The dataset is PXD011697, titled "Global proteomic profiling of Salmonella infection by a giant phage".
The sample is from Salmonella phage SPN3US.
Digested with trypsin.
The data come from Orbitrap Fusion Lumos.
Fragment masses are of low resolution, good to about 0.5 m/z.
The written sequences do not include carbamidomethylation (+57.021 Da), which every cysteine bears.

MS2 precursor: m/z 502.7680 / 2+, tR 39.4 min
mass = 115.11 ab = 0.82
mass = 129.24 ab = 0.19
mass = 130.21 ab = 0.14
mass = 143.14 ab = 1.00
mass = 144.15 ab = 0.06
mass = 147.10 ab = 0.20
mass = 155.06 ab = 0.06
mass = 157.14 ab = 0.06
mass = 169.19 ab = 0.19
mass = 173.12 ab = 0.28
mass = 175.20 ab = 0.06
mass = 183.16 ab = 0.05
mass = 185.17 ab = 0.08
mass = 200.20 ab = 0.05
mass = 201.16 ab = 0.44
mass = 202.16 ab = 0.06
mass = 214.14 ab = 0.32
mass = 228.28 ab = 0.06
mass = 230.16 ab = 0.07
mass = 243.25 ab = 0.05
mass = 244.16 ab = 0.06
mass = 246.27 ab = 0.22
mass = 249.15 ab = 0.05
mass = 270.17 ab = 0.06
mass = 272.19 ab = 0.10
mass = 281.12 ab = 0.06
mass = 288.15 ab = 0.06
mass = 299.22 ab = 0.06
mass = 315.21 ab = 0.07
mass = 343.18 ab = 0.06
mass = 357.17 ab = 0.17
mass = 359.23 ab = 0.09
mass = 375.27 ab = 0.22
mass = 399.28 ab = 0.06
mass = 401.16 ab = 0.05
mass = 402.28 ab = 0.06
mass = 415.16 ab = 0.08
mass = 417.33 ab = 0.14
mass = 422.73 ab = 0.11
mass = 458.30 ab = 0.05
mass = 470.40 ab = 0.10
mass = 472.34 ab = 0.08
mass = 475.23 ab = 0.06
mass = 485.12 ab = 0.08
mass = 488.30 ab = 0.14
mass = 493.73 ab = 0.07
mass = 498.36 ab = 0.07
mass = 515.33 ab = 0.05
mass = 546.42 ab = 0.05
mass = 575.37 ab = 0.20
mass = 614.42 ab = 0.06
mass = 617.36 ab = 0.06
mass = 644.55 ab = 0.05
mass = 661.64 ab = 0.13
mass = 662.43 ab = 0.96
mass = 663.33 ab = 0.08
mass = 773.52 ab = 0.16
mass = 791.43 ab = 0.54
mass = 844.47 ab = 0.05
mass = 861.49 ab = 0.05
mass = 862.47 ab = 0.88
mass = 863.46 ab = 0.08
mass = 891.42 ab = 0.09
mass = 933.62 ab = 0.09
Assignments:
m/z 147.10: y1+ +K
m/z 246.27: y2+ +V
m/z 375.27: y3+ +Q[Deamidated]
m/z 488.30: y4+ +I
m/z 575.37: y5+ +S
m/z 288.15: y5++
m/z 662.43: y6+ +S
m/z 791.43: y7+ +E
m/z 862.47: y8+ +A
m/z 933.62: y9+ +A
m/z 143.14: b2+ +AA
m/z 214.14: b3+ +A
m/z 343.18: b4+ +E
m/z 228.28: y2-H2O+
m/z 357.17: y3-H2O+
m/z 470.40: y4-H2O+
m/z 773.52: y7-H2O+
m/z 844.47: y8-H2O+
m/z 422.73: y8-H2O++
m/z 115.11: a2+
m/z 315.21: a4+
m/z 402.28: a5+
m/z 663.33: y6+ isotope
m/z 863.46: y8+ isotope
Match: AAAESSIQ[Deamidated]VK 99%
Mods: deamidation on Q8
Elemental formula: C42H73N11O17
Error: +2.8 ppm
Cleavages seen: 9 of 9